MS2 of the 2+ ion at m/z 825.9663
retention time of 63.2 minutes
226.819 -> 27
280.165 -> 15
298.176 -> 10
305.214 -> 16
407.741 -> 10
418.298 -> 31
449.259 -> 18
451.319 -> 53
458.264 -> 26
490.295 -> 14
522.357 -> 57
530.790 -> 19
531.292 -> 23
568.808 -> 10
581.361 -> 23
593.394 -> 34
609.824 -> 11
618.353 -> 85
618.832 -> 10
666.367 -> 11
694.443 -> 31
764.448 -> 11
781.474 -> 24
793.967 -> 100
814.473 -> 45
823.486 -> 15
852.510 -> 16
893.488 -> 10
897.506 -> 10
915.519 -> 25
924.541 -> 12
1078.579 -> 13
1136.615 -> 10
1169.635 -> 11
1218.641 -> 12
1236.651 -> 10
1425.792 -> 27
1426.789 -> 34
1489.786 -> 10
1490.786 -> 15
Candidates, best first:
1. [TMTpro]-LYIETM[Oxidation]EK[TMTpro] [99%]
Mods: a TMTpro tag on the N-terminus, oxidation on M6 and a TMTpro tag on K8 | Molecular formula: C62[13C]14H125N11[15N]4O22S | Theoretical neutral mass: 1649.9195 Da | Precursor mass error: -0.9 ppm | Explained intensity: 34% | Bonds covered: 6 of 7 | Precursor neutral mass: 1649.918 Da | Order taken from the database: M6-E7
Fragment assignments: 793.967 = prec-CH4SO++, 451.319 = y1, 694.443 = b3, 418.298 = b1, 581.361 = b2, 305.214 = whole tag, 823.486 = b4, 924.541 = b5, 1169.635 = y7-CH4SO, 764.448 = y4-CH4SO, 893.488 = y5-CH4SO, 1136.615 = b7-CH4SO

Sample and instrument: The protease here was trypsin. The peptides were measured on Orbitrap Fusion Lumos.